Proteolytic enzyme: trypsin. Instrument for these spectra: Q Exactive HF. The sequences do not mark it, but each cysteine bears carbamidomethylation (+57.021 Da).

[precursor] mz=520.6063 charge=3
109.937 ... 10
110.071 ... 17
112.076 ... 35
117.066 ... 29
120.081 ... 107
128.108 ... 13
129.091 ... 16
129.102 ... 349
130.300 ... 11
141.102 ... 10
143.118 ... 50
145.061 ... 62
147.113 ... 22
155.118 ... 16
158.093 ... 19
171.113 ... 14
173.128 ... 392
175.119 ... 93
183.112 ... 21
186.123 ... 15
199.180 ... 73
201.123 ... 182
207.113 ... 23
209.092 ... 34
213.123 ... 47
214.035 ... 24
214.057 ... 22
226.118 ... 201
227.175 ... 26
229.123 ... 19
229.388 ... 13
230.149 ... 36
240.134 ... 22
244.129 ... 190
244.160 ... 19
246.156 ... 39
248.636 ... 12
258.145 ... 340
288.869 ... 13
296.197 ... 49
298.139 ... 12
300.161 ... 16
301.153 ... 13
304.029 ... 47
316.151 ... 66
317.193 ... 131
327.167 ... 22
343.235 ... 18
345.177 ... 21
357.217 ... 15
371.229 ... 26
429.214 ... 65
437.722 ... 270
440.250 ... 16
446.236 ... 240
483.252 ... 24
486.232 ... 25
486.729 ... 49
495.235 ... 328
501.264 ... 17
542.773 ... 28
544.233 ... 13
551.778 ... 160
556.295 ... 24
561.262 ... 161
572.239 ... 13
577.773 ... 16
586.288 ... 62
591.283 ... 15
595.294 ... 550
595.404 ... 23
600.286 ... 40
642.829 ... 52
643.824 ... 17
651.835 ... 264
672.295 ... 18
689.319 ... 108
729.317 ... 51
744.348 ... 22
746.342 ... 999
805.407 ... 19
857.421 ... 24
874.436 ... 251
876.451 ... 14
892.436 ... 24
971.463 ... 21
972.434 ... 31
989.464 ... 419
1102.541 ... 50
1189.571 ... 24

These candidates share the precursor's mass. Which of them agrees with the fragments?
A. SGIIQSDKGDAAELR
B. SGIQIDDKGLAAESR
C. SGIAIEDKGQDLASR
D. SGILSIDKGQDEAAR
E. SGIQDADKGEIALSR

SGILSIDKGQDEAAR, listed as D.

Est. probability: 99%
Interpreted peaks:
117.066	a2+
143.118	internal-GI-CO
145.061	b2+
158.093	y1-NH3+
171.113	internal-GI
173.128	internal-LS-CO
175.119	y1+
183.112	internal-LS-H2O
186.123	internal-KG
199.180	internal-IL-CO
201.123	internal-LS
227.175	internal-IL
230.149	a3+
240.134	b3-H2O+
244.129	internal-DK
246.156	y2+
258.145	b3+
298.139	internal-SID-H2O
301.153	internal-DKG
316.151	internal-SID
317.193	y3+
343.235	a4+
371.229	b4+
437.722	y8++
440.250	b5-H2O+
446.236	y4+
486.232	y9-H2O++
495.235	y9++
542.773	y10-H2O++
544.233	y5-NH3+
551.778	y10++
561.262	y5+
586.288	y11-H2O++
595.294	y11++
642.829	y12-H2O++
651.835	y12++
672.295	y6-NH3+
689.319	y6+
729.317	y7-NH3+
746.342	y7+
874.436	y8+
972.434	y9-NH3+
989.464	y9+
1102.541	y10+
1189.571	y11+